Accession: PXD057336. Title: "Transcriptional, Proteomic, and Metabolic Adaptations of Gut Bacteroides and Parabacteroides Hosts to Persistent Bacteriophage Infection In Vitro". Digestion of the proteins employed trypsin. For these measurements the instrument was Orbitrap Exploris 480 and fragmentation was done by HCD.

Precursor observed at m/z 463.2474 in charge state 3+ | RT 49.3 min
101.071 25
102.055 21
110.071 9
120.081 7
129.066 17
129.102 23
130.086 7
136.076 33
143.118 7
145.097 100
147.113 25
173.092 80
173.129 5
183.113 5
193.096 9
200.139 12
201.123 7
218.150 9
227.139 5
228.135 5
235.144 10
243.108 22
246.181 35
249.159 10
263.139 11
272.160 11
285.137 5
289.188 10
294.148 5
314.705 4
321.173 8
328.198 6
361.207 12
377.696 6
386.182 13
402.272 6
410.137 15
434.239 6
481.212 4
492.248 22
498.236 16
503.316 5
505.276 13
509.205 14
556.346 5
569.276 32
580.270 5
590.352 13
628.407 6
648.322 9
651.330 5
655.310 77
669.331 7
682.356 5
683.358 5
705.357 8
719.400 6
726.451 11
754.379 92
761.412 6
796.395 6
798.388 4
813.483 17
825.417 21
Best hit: TFHPSVESTLAAK
Probability correct: 99%
Mods: none
Chemical formula: C62H98N16O20
Calculated mass: 1386.7143 Da
Precursor mass error: +4.3 ppm
Matched intensity: 29%
Source protein: DNA topoisomerase 1 (topA, A0A139L1X4)
Position in protein: 583-595
Protein's organism: Bacteroides intestinalis
Measured neutral mass: 1386.720 Da
Fragment matches: immonium E (102.055); immonium H (110.071); immonium F (120.081); y1-H2O (129.102); y1-NH3 (130.086); y3 2+ (145.097); y1 (147.113); y2-H2O (200.139); y2-NH3 (201.123); y2 (218.150); y3-NH3 (272.160); y3 (289.188); b3 (386.182); y4 (402.272); y5 (503.316); y6 (590.352); b6-H2O (651.330); b6 (669.331); y7 (719.400); b7 (798.388)
Another precursor seems to contribute: TAVYMDVK/2 at m/z 463.74, with b2 (173.092); y2 (246.181); y3 (361.207); y4 (492.248); y5 (655.310); y6 (754.379); y7 (825.417)